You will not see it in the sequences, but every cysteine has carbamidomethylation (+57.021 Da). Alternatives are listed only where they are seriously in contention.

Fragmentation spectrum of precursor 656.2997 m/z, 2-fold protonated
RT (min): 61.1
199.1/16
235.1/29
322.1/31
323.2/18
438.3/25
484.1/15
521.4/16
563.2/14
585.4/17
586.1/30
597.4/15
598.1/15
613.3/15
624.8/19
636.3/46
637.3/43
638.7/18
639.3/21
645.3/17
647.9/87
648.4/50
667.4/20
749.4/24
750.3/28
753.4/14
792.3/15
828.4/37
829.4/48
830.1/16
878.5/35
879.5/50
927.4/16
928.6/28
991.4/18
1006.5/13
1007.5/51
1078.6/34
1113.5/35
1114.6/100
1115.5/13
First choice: M[+15.9949]SAQELDQAFR 99%
Modifications: oxidation on M1 | Theoretical neutral mass: 1310.5925 Da | Bond coverage: 7 of 10 | Precursor neutral mass: 1310.585 Da
Labelled peaks: {"y2": 322.1, "y4": 521.4, "y5": 636.3, "y6": 749.4, "y7": 878.5, "y8": 1006.5, "b2": 235.1, "b5": 563.2}

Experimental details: Source organism: Prymnesium parvum. The sample: strain: 12B1; material: lyophilized cell pellet; extract: tryptic peptides (urea/SDS lysate). enzyme=trypsin. Instrument: Orbitrap Fusion; fragmentation: CID. Fragment tolerance: 0.5 m/z.